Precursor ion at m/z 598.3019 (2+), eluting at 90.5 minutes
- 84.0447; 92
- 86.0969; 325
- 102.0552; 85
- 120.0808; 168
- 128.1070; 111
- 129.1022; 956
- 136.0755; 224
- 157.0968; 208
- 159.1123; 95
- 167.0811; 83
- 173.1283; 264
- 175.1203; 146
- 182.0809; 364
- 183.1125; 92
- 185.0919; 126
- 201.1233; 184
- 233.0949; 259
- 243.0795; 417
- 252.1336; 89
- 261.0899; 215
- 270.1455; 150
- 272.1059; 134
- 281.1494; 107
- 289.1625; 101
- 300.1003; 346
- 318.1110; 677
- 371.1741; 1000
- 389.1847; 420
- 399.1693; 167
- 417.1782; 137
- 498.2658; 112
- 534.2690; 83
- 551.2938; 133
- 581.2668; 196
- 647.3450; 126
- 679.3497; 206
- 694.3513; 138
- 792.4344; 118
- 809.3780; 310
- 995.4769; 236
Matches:
  VTSVDLYEGGR (very high, 99%)
Monoisotopic mass: 1194.5881 Da; Error: +1.0 ppm; Share of listed intensity explained: 27%; Bonds covered: 6 of 10; Measured neutral mass: 1194.589 Da; Order not fixed by the main ion series: V1-T2, S3-V4, Y7-E8
Matched peaks:
- 84.0447; 92 [imm. E-H2O]
- 86.0969; 325 [imm. L/I]
- 102.0552; 85 [imm. E]
- 120.0808; 168 [unknown]
- 128.1070; 111 [unknown]
- 129.1022; 956 [unknown]
- 136.0755; 224 [imm. Y]
- 157.0968; 208 [unknown]
- 159.1123; 95 [unknown]
- 167.0811; 83 [unknown]
- 173.1283; 264 [a2]
- 175.1203; 146 [y1]
- 182.0809; 364 [unknown]
- 183.1125; 92 [b2-H2O]
- 185.0919; 126 [unknown]
- 201.1233; 184 [b2]
- 233.0949; 259 [unknown]
- 243.0795; 417 [unknown]
- 252.1336; 89 [unknown]
- 261.0899; 215 [unknown]
- 270.1455; 150 [b3-H2O]
- 272.1059; 134 [unknown]
- 281.1494; 107 [unknown]
- 289.1625; 101 [y3]
- 300.1003; 346 [unknown]
- 318.1110; 677 [unknown]
- 371.1741; 1000 [unknown]
- 389.1847; 420 [unknown]
- 399.1693; 167 [unknown]
- 417.1782; 137 [unknown]
- 498.2658; 112 [unknown]
- 534.2690; 83 [unknown]
- 551.2938; 133 [unknown]
- 581.2668; 196 [y5]
- 647.3450; 126 [unknown]
- 679.3497; 206 [unknown]
- 694.3513; 138 [y6]
- 792.4344; 118 [unknown]
- 809.3780; 310 [y7]
- 995.4769; 236 [y9]

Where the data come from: The material is from Phormidium sp. OSCR. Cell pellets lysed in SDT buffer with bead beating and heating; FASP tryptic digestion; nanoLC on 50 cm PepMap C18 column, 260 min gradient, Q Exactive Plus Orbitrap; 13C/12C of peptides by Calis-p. Protease: trypsin. The spectra were recorded with HCD fragmentation.